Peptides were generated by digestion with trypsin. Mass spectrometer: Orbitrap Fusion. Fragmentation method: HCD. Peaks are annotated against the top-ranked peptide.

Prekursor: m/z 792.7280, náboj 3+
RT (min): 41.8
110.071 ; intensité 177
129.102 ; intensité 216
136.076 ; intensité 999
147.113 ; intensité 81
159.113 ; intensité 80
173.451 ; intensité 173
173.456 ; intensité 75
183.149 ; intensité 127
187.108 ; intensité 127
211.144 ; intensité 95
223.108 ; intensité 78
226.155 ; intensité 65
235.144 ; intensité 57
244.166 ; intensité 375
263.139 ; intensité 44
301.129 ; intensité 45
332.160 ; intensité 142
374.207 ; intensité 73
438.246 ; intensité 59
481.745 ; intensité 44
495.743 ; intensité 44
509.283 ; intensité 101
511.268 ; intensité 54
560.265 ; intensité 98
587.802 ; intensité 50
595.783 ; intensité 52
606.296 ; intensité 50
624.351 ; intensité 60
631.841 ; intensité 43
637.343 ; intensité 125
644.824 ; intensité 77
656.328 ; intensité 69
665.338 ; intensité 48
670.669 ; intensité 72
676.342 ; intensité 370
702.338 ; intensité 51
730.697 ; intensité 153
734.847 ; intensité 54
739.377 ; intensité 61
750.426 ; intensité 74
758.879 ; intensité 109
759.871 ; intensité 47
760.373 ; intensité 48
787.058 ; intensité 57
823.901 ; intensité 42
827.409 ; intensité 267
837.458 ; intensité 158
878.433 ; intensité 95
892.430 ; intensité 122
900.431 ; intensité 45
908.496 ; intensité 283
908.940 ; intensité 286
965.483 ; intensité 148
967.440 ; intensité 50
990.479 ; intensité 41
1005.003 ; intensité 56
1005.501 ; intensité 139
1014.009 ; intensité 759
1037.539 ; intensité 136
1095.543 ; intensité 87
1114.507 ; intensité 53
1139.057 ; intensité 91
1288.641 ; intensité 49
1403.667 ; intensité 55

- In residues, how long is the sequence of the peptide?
  It has 21 residues.

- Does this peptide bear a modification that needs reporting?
  No.

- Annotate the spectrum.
  147.11: y1 +K; 244.17: y2 +P; 438.25: y4 +GH; 509.28: y5 +A; 637.34: y6 +Q; 750.43: y7 +L; 837.46: y8 +S; 908.50: y9 +A; 1037.54: y10 +E; 587.80: y11^2 +H; 1288.64: y12 +N; 644.82: y12^2; 1403.67: y13 +D; 702.34: y13^2; 758.88: y14^2 +I; 827.41: y15^2 +H; 908.94: y16^2 +Y; 965.48: y17^2 +I; 1014.01: y18^2 +P; 676.34: y18^3; 1095.54: y19^2 +Y; 730.70: y19^3; 1139.06: y20^2 +S; 187.11: b2 +VS; 734.85: b12^2; 129.10: y1-18; 226.16: y2-18; 900.43: y16-17^2; 1005.00: y18-18^2; 1005.50: y18-17^2; 332.16: b3-18; 159.11: a2; 787.06: parent-17^3; 183.15: PI-28 internal; 211.14: PI internal; 301.13: YH internal; 374.21: YPI internal; 511.27: PIYH internal; 624.35: PIYHI internal; 739.38: PIYHID internal; 110.07: H immonium; 136.08: Y immonium

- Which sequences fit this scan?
  1. VSYPIYHIDNHEASLQAGHPK (0.99)